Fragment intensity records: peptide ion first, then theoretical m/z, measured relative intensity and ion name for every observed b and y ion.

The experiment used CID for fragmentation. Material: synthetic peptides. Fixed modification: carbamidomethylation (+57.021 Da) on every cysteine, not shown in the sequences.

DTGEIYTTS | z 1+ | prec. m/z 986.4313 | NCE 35
<peaks>
m/z:403.146 rel:30 ann:b_4
m/z:471.209 rel:70 ann:y_4
m/z:516.230 rel:110 ann:b_5
m/z:584.293 rel:50 ann:y_5
m/z:679.293 rel:420 ann:b_6
m/z:770.357 rel:30 ann:y_7
m/z:780.341 rel:539 ann:b_7
m/z:881.389 rel:999 ann:b_8
</peaks>

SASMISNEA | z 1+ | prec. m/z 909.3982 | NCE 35
<peaks>
m/z:333.140 rel:30 ann:y_3
m/z:377.149 rel:30 ann:b_4
m/z:420.173 rel:40 ann:y_4
m/z:490.233 rel:230 ann:b_5
m/z:533.257 rel:150 ann:y_5
m/z:577.265 rel:60 ann:b_6
m/z:664.297 rel:60 ann:y_6
m/z:691.308 rel:110 ann:b_7
m/z:751.329 rel:150 ann:y_7
m/z:820.351 rel:999 ann:b_8
m/z:822.366 rel:300 ann:y_8
</peaks>

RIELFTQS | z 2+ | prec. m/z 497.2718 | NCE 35
<peaks>
m/z:234.108 rel:120 ann:y_2
m/z:270.192 rel:30 ann:b_2
m/z:330.197 rel:20 ann:b_5^2
m/z:335.156 rel:310 ann:y_3
m/z:380.721 rel:509 ann:b_6^2
m/z:399.235 rel:100 ann:b_3
m/z:444.751 rel:999 ann:b_7^2
m/z:482.225 rel:170 ann:y_4
m/z:512.319 rel:210 ann:b_4
m/z:595.309 rel:50 ann:y_5
m/z:659.388 rel:829 ann:b_5
m/z:724.351 rel:30 ann:y_6
m/z:760.435 rel:330 ann:b_6
m/z:888.494 rel:190 ann:b_7
</peaks>

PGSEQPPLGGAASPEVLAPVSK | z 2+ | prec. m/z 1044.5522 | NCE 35
<peaks>
m/z:371.156 rel:40 ann:b_4
m/z:430.266 rel:350 ann:y_4
m/z:499.215 rel:230 ann:b_5
m/z:501.303 rel:140 ann:y_5
m/z:584.832 rel:10 ann:y_12^2
m/z:596.267 rel:60 ann:b_6
m/z:614.387 rel:100 ann:y_6
m/z:641.854 rel:20 ann:y_14^2
m/z:693.320 rel:20 ann:b_7
m/z:698.396 rel:40 ann:y_15^2
m/z:713.456 rel:60 ann:y_7
m/z:746.922 rel:30 ann:y_16^2
m/z:795.448 rel:829 ann:y_17^2
m/z:806.404 rel:150 ann:b_8
m/z:842.498 rel:30 ann:y_8
m/z:859.478 rel:100 ann:y_18^2
m/z:863.426 rel:100 ann:b_9
m/z:920.447 rel:50 ann:b_10
m/z:923.999 rel:30 ann:y_19^2
m/z:939.551 rel:350 ann:y_9
m/z:967.515 rel:60 ann:y_20^2
m/z:991.484 rel:140 ann:b_11
m/z:996.026 rel:50 ann:y_21^2
m/z:1026.583 rel:529 ann:y_10
m/z:1062.521 rel:100 ann:b_12
m/z:1097.620 rel:150 ann:y_11
m/z:1149.553 rel:190 ann:b_13
m/z:1168.657 rel:90 ann:y_12
m/z:1225.679 rel:190 ann:y_13
m/z:1246.606 rel:10 ann:b_14
m/z:1282.700 rel:320 ann:y_14
m/z:1375.649 rel:60 ann:b_15
m/z:1395.784 rel:30 ann:y_15
m/z:1474.717 rel:110 ann:b_16
m/z:1492.837 rel:160 ann:y_16
m/z:1587.801 rel:150 ann:b_17
m/z:1589.890 rel:999 ann:y_17
m/z:1658.838 rel:350 ann:b_18
m/z:1717.948 rel:20 ann:y_18
m/z:1854.960 rel:20 ann:b_20
m/z:1941.992 rel:10 ann:b_21
</peaks>

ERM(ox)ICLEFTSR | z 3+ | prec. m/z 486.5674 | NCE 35
<peaks>
m/z:175.119 rel:20 ann:y_1
m/z:255.637 rel:70 ann:y_4^2
m/z:262.151 rel:80 ann:y_2
m/z:273.639 rel:50 ann:b_4^2
m/z:320.158 rel:40 ann:y_5^2
m/z:353.654 rel:140 ann:b_5^2
m/z:363.199 rel:240 ann:y_3
m/z:376.701 rel:80 ann:y_6^2
m/z:410.196 rel:300 ann:b_6^2
m/z:433.186 rel:20 ann:b_3
m/z:456.716 rel:70 ann:y_7^2
m/z:474.717 rel:999 ann:b_7^2
m/z:510.267 rel:749 ann:y_4
m/z:513.258 rel:20 ann:y_8^2
m/z:546.270 rel:50 ann:b_4
m/z:548.252 rel:170 ann:b_8^2
m/z:598.776 rel:60 ann:b_9^2
m/z:639.310 rel:330 ann:y_5
m/z:642.292 rel:30 ann:b_10^2
m/z:706.301 rel:60 ann:b_5
m/z:752.394 rel:130 ann:y_6
m/z:819.385 rel:50 ann:b_6
m/z:948.428 rel:30 ann:b_7
</peaks>

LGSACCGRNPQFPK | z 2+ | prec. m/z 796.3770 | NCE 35
<peaks>
m/z:244.166 rel:222 ann:y_2
m/z:258.145 rel:40 ann:b_3
m/z:391.234 rel:192 ann:y_3
m/z:431.687 rel:30 ann:b_8^2
m/z:443.748 rel:20 ann:y_7^2
m/z:472.259 rel:40 ann:y_8^2
m/z:488.708 rel:20 ann:b_9^2
m/z:489.213 rel:20 ann:b_5
m/z:519.293 rel:30 ann:y_4
m/z:552.274 rel:30 ann:y_9^2
m/z:601.264 rel:182 ann:b_11^2
m/z:616.345 rel:272 ann:y_5
m/z:632.290 rel:101 ann:y_10^2
m/z:649.243 rel:50 ann:b_6
m/z:667.808 rel:40 ann:y_11^2
m/z:674.798 rel:272 ann:b_12^2
m/z:706.265 rel:40 ann:b_7
m/z:711.324 rel:151 ann:y_12^2
m/z:723.324 rel:101 ann:b_13^2
m/z:730.388 rel:151 ann:y_6
m/z:739.835 rel:192 ann:y_13^2
m/z:862.366 rel:172 ann:b_8
m/z:886.489 rel:20 ann:y_7
m/z:943.511 rel:101 ann:y_8
m/z:976.409 rel:363 ann:b_9
m/z:1073.462 rel:40 ann:b_10
m/z:1103.542 rel:151 ann:y_9
m/z:1201.520 rel:373 ann:b_11
m/z:1263.572 rel:30 ann:y_10
m/z:1334.609 rel:40 ann:y_11
m/z:1348.589 rel:999 ann:b_12
m/z:1445.641 rel:20 ann:b_13
</peaks>

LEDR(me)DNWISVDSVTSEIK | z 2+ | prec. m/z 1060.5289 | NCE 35
<peaks>
m/z:389.239 rel:30 ann:y_3
m/z:476.271 rel:50 ann:y_4
m/z:528.278 rel:10 ann:b_4
m/z:572.275 rel:10 ann:b_9^2
m/z:577.319 rel:140 ann:y_5
m/z:589.319 rel:20 ann:y_11^2
m/z:621.809 rel:40 ann:b_10^2
m/z:643.305 rel:190 ann:b_5
m/z:676.388 rel:40 ann:y_6
m/z:682.359 rel:10 ann:y_12^2
m/z:722.839 rel:30 ann:b_12^2
m/z:757.348 rel:70 ann:b_6
m/z:763.420 rel:509 ann:y_7
m/z:772.373 rel:20 ann:b_13^2
m/z:822.897 rel:20 ann:b_14^2
m/z:866.413 rel:10 ann:b_15^2
m/z:878.447 rel:170 ann:y_8
m/z:881.952 rel:460 ann:y_15^2
m/z:930.934 rel:100 ann:b_16^2
m/z:939.466 rel:999 ann:y_16^2
m/z:943.427 rel:190 ann:b_7
m/z:977.515 rel:60 ann:y_9
m/z:987.476 rel:30 ann:b_17^2
m/z:1003.987 rel:40 ann:y_17^2
m/z:1064.547 rel:10 ann:y_10
m/z:1143.543 rel:100 ann:b_9
m/z:1177.631 rel:60 ann:y_11
m/z:1242.611 rel:220 ann:b_10
m/z:1357.638 rel:629 ann:b_11
m/z:1363.710 rel:40 ann:y_12
m/z:1444.670 rel:70 ann:b_12
m/z:1477.753 rel:160 ann:y_13
m/z:1543.739 rel:180 ann:b_13
m/z:1644.786 rel:70 ann:b_14
m/z:1731.818 rel:20 ann:b_15
m/z:1860.861 rel:160 ann:b_16
m/z:1973.945 rel:50 ann:b_17
</peaks>

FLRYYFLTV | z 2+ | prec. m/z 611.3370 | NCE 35
<peaks>
m/z:219.134 rel:290 ann:y_2
m/z:261.160 rel:50 ann:b_2
m/z:332.218 rel:60 ann:y_3
m/z:417.261 rel:90 ann:b_3
m/z:445.732 rel:10 ann:b_6^2
m/z:479.286 rel:100 ann:y_4
m/z:481.261 rel:70 ann:y_7^2
m/z:502.274 rel:140 ann:b_7^2
m/z:537.803 rel:120 ann:y_8^2
m/z:552.797 rel:999 ann:b_8^2
m/z:580.324 rel:180 ann:b_4
m/z:642.350 rel:20 ann:y_5
m/z:743.388 rel:170 ann:b_5
m/z:805.413 rel:30 ann:y_6
m/z:890.456 rel:220 ann:b_6
m/z:961.514 rel:60 ann:y_7
m/z:1003.540 rel:809 ann:b_7
m/z:1074.598 rel:30 ann:y_8
m/z:1104.588 rel:80 ann:b_8
</peaks>

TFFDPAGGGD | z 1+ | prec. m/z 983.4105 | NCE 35
<peaks>
m/z:305.109 rel:20 ann:y_4
m/z:376.146 rel:20 ann:y_5
m/z:473.199 rel:999 ann:y_6
m/z:511.219 rel:30 ann:b_4
m/z:588.226 rel:380 ann:y_7
m/z:608.271 rel:20 ann:b_5
m/z:679.309 rel:320 ann:b_6
m/z:735.294 rel:270 ann:y_8
m/z:736.330 rel:370 ann:b_7
m/z:793.352 rel:509 ann:b_8
m/z:850.373 rel:490 ann:b_9
m/z:882.363 rel:20 ann:y_9
</peaks>

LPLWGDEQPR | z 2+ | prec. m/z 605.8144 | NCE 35
<peaks>
m/z:211.144 rel:90 ann:b_2
m/z:272.172 rel:80 ann:y_2
m/z:324.228 rel:80 ann:b_3
m/z:400.230 rel:60 ann:y_3
m/z:444.204 rel:20 ann:y_7^2
m/z:500.746 rel:100 ann:y_8^2
m/z:510.307 rel:150 ann:b_4
m/z:529.273 rel:190 ann:y_4
m/z:549.272 rel:999 ann:y_9^2
m/z:567.329 rel:30 ann:b_5
m/z:644.300 rel:120 ann:y_5
m/z:682.356 rel:110 ann:b_6
m/z:701.321 rel:779 ann:y_6
m/z:811.398 rel:40 ann:b_7
m/z:887.401 rel:639 ann:y_7
m/z:939.457 rel:60 ann:b_8
m/z:1000.485 rel:290 ann:y_8
m/z:1097.537 rel:30 ann:y_9
</peaks>

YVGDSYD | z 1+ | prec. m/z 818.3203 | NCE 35
<peaks>
m/z:263.139 rel:110 ann:b_2
m/z:297.108 rel:100 ann:y_2
m/z:320.160 rel:50 ann:b_3
m/z:384.140 rel:70 ann:y_3
m/z:435.187 rel:579 ann:b_4
m/z:499.167 rel:50 ann:y_4
m/z:522.219 rel:500 ann:b_5
m/z:556.189 rel:440 ann:y_5
m/z:655.257 rel:110 ann:y_6
m/z:685.283 rel:999 ann:b_6
</peaks>